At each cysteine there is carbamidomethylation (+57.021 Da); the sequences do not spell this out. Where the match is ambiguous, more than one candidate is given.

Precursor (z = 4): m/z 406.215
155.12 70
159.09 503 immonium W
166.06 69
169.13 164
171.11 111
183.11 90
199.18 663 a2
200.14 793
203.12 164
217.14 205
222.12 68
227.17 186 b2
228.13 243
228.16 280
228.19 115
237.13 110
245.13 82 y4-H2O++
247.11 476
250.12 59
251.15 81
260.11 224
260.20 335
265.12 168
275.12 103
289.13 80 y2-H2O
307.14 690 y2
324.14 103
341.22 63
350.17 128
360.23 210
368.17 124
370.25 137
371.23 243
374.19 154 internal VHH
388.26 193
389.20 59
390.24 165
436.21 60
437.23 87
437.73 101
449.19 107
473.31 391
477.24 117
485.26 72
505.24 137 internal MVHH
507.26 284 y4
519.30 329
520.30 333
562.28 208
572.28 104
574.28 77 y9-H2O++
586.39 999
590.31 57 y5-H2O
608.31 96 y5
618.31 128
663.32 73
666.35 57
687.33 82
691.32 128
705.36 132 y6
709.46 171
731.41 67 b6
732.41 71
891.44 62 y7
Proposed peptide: LIMVHHWPTTVCK
Confidence: 0.99
Mods: only the fixed ones | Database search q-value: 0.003 | Order not fixed by the main ion series: M3-H6, T10-V11, C12-K13

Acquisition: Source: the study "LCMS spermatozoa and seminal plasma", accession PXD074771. This sample is of Equus caballus origin. The sample was digested using trypsin. Mass spectrometer: Q Exactive HF. Fragmentation method: HCD.